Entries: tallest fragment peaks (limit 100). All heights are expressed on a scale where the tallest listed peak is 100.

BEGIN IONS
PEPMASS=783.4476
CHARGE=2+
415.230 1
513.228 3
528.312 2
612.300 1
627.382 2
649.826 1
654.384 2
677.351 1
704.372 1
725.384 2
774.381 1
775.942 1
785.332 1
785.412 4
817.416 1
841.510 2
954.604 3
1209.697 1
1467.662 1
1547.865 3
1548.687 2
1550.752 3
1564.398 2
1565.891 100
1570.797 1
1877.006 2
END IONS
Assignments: y4 415.230 | y5 +L 528.312 | y6 +V 627.382 | y7 +K(hib) 841.510 | y8 +L 954.604 | b5 513.228 | b6 +V 612.300 | b7 +L 725.384 | precursor 1565.891
Rank 1: PTNAEVLK(hib)VLGNPK, 40%

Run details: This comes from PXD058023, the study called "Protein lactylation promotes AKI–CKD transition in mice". organism=Mus musculus. Protease: trypsin. Tandem mass spectra were obtained on timsTOF Pro. Charge deconvolution was applied to those fragments whose charge was readable.